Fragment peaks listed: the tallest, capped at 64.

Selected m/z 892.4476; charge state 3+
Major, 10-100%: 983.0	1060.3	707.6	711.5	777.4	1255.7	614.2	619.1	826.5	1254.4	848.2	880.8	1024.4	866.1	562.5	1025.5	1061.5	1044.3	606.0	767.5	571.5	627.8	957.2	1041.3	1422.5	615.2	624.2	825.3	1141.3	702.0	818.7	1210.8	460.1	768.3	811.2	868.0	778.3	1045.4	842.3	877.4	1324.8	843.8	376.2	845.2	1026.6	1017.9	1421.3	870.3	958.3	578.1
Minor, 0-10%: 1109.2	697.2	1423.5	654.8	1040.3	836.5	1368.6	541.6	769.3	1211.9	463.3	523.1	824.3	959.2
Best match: (tmt)-QPLEQSQTIS(ph)PLSSYEDSK(tmt) (long shot); else (tmt)-QPLEQSQT(ph)ISPLSSYEDSK(tmt) (long shot); else (tmt)-QPLEQS(ph)QTISPLSSYEDSK(tmt) (long shot); else (tmt)-QPLEQSQTISPLS(ph)SYEDSK(tmt) (long shot)
Observed mass: 2674.321 Da
Ion assignments for the first candidate:
- y1, 376.2
- y2, 463.3
- y7(2+), 523.1
- y3, 578.1
- y9(2+) or b9(2+), 627.8
- b4, 697.2
- y10(2+) or b10(2+), 711.5
- b12-H3PO4(2+) or y11(2+), 767.5
- y12(2+), 818.7
- b5, 825.3
- y5, 870.3
- y6, 957.2
- y6+i, 958.3
- b7, 1040.3
- y7, 1044.3
- y7+i, 1045.4
- b8, 1141.3
- y9 or b9, 1254.4
- y10 or b10, 1421.3

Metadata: Taxonomy: Mus musculus. The study asks which genetic factors drive protein phosphorylation across genetically diverse mice. Heart, kidney and liver from one male and one female mouse of each of 58 Collaborative Cross strains were profiled for proteins, phosphopeptides and transcripts. Phosphorylation QTL were mapped and mediation analysis identified kinases and other regulators. Each run is a TMT multiplex of many mice. Sample conditions: strain: Collaborative Cross strains (mixed in multiplex); material: liver; treatment: fasted 6 hours; extract: Fe-NTA phosphopeptide enrichment; multiplexed samples: male and female mice of 58 Collaborative Cross strains plus pooled reference. Enzyme: trypsin. The fragmentation method was CID. Fragments were measured at unit resolution, so match them within 0.5 m/z.